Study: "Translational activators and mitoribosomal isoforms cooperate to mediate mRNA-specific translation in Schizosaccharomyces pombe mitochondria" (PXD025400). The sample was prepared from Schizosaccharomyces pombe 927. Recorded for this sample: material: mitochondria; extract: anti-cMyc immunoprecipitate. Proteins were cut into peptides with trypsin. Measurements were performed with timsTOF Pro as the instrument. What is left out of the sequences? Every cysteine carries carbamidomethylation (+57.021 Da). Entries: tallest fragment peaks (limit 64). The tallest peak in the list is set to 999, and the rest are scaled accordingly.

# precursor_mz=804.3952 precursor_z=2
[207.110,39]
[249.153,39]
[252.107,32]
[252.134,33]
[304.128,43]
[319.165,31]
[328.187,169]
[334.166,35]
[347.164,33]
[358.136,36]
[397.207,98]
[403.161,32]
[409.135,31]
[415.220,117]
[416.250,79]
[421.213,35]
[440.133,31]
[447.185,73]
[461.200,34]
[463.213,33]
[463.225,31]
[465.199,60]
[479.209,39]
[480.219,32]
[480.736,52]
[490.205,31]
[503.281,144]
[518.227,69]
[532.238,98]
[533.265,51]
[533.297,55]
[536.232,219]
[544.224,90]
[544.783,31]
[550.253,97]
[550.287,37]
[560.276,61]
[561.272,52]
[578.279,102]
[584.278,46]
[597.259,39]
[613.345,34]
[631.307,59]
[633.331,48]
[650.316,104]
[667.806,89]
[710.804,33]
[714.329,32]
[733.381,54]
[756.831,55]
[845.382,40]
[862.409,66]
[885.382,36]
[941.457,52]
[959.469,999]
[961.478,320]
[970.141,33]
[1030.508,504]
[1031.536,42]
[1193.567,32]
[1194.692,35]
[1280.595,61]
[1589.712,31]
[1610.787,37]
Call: IDVSYAPETESPTAK
Est. probability: 99%
Modifications: none; Chemical formula: C70H110N16O27; Error: +2.0 ppm; Bond coverage: 8 of 14; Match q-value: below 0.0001; Protein match: Calnexin homolog (cal1, P36581); Location: 543-557; Organism: Schizosaccharomyces pombe; Precursor neutral mass: 1606.776 Da
Fragment annotation: 328.187 (b3), 397.207 (b4-H2O), 415.220 (b4), 416.250 (y4), 461.200 (internal-YAPE), 465.199 (internal-DVSY), 503.281 (y5), 544.224 (internal-PETES), 550.287 (a5), 560.276 (b5-H2O), 578.279 (b5), 631.307 (b6-H2O), 733.381 (y7), 845.382 (y8-NH3), 862.409 (y8), 941.457 (y9-H2O), 959.469 (y9), 1030.508 (y10), 1193.567 (y11), 1280.595 (y12)